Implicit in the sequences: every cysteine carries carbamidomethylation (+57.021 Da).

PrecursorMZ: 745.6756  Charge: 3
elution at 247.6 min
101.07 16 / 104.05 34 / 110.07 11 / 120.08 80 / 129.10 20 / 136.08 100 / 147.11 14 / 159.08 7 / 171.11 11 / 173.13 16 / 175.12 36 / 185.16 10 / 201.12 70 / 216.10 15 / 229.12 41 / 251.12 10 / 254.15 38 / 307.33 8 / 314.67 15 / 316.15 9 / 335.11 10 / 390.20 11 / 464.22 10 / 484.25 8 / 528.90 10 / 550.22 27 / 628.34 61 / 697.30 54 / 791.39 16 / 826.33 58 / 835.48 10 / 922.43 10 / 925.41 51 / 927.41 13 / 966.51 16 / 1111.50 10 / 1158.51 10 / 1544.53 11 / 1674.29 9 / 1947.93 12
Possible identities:
#1 ASIMFMQSIDSVVEFCNEK	strong, 90%
Modifications: only the fixed ones | Chemical formula: C96H151N23O32S3 | Calculated monoisotopic mass: 2234.0058 Da | Precursor mass error: -0.4 ppm | Intensity explained: 44% | Bond coverage: 8 of 18 | Protein's organism: Homo sapiens | Observed mass: 2234.005 Da
Matched peaks:
101.07 → imm. Q
104.05 → imm. M
120.08 → imm. F
129.10 → y1-H2O
147.11 → y1
159.08 → b2
254.15 → b3-H2O
316.15 → internal SID
390.20 → y3
550.22 → y4
697.30 → y5
826.33 → y6
925.41 → y7
1111.50 → y9

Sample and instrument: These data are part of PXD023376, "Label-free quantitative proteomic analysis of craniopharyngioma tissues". Derived from Homo sapiens. The sample: material: tumor tissue; clinical group: papillary craniopharyngioma. Proteolysis was carried out with trypsin. Note that the data were acquired on Q Exactive Plus with HCD fragmentation.